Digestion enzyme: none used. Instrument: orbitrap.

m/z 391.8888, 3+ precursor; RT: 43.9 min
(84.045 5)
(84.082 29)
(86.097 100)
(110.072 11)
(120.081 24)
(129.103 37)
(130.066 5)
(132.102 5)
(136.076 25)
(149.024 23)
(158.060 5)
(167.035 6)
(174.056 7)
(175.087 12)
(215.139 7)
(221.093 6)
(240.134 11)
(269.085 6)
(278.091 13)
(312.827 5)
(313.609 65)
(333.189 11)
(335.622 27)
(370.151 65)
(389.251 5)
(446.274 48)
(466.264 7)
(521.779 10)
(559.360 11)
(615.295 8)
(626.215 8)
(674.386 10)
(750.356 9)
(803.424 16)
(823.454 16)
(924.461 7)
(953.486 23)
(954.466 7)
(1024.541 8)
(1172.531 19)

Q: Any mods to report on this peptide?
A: No, none to report.

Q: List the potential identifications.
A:
* LEKEDLGTRI | 0.99

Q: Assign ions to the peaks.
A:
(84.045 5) imm. E-H2O
(84.082 29) imm. K-NH3
(86.097 100) imm. L/I
(110.072 11) ?
(120.081 24) ?
(129.103 37) ?
(130.066 5) ?
(132.102 5) y1
(136.076 25) ?
(149.024 23) ?
(158.060 5) ?
(167.035 6) ?
(174.056 7) ?
(175.087 12) ?
(215.139 7) a2
(221.093 6) ?
(240.134 11) ?
(269.085 6) ?
(278.091 13) ?
(312.827 5) ?
(313.609 65) ?
(333.189 11) ?
(335.622 27) ?
(370.151 65) ?
(389.251 5) y3
(446.274 48) y4
(466.264 7) y8²⁺
(521.779 10) b9²⁺
(559.360 11) y5
(615.295 8) b5
(626.215 8) ?
(674.386 10) y6
(750.356 9) ?
(803.424 16) y7
(823.454 16) ?
(924.461 7) ?
(953.486 23) ?
(954.466 7) ?
(1024.541 8) b9-H2O
(1172.531 19) ?

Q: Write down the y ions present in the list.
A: y1, y3, y4, y5, y6, y7 and y8.

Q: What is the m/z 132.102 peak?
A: The peak at m/z 132.102 comes from y1, that is, the last residue (I), charge 1+.